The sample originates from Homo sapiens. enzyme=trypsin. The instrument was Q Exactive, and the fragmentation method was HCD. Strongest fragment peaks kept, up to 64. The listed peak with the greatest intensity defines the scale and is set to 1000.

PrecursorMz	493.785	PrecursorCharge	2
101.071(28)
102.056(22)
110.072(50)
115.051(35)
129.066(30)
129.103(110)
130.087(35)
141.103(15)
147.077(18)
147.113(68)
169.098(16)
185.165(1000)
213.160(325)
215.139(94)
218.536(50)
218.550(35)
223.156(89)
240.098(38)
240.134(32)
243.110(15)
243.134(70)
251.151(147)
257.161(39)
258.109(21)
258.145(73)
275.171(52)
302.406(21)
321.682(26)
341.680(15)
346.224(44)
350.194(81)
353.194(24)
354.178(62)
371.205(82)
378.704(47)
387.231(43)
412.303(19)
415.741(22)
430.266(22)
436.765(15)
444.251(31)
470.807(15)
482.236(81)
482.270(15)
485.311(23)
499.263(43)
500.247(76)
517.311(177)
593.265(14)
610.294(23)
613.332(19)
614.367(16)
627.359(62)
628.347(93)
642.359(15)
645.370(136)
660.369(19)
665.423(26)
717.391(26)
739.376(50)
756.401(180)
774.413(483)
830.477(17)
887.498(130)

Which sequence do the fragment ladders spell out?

Taking the precursor at m/z 493.785 with its charge of 2+, we get a neutral mass of 985.555 Da.

Starting from water plus a proton (19.018), the y series reads from the C-terminus:
y1 147.113: +128.095 = K
y2 275.171: +128.058 = Q
y? 517.311: +242.140 = a gap that could be E + L/I, or K + N
y? 645.370: +128.059 = Q
y? 774.413: +129.043 = E
y? 887.498: +113.085 = L/I
What remains between the final y ion and the whole peptide (MH+)? 99.06 = V

The steps fix VLEQ(242.140 Da)QK, where a mass stands for residues that they leave open. Leu and Ile weigh the same, so both are written L.

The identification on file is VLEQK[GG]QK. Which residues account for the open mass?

242.140 Da is K[GG], whose residues add up to 242.138.
Its calculated mass is 985.556 Da, and the precursor gives 985.555.

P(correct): 99%
Fragment assignments: 147.113: y1, 275.171: y2, 517.311: y3, 645.370: y4, 774.413: y5, 887.498: y6, 444.251: y6(2+), 213.160: b2, 129.103: y1-H2O, 130.087: y1-NH3, 257.161: y2-H2O, 258.145: y2-NH3, 627.359: y4-H2O, 628.347: y4-NH3, 756.401: y5-H2O, 378.704: y5-H2O(2+), 185.165: a2, 215.139: int(LE-CO), 240.098: int(EQ-H2O), 243.134: int(LE), 258.109: int(EQ), 371.205: int(QK[GG]), 482.236: int(EQK[GG]-H2O), 499.263: int(QK[GG]Q), 500.247: int(EQK[GG]), 613.332: int(LEQK[GG]), 101.071: immonium Q, 102.056: immonium E